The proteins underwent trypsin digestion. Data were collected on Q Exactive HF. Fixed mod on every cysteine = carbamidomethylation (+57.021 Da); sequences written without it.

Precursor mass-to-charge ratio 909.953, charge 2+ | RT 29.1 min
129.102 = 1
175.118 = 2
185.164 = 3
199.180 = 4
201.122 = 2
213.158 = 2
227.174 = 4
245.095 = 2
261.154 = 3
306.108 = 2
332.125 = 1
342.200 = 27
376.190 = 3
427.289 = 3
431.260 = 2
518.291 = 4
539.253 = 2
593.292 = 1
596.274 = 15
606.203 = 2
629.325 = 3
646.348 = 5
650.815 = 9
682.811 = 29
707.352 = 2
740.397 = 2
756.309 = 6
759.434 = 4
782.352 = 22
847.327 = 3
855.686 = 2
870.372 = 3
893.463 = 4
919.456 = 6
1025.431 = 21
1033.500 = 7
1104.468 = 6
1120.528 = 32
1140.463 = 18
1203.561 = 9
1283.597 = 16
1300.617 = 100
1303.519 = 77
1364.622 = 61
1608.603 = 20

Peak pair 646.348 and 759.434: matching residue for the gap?
The separation is 113.086, consistent with leucine or isoleucine (L/I) at residue mass 113.084.

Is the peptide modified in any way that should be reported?
Yes, it bears oxidation on M6.

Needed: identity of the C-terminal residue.
Lysine (K)

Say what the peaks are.
y2 (261.154), y4 (431.260), y5 (518.291), y6 (646.348), y7 (759.434), y8 (919.456), y9 (1033.500), y10 (1120.528), y12 (1364.622), y12²⁺ (682.811), b2 (227.174), b3 (342.200), y1-H2O (129.102), y6-NH3 (629.325), y12-CH4SO (1300.617), y12-CH4SO²⁺ (650.815), b11-H2O (1283.597), a2 (199.180), int PM[Oxidation]S (332.125)

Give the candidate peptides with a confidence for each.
{"LIDIPM[Oxidation]SNCIQSGINK": 0.99}

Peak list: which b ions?
b2 and b3.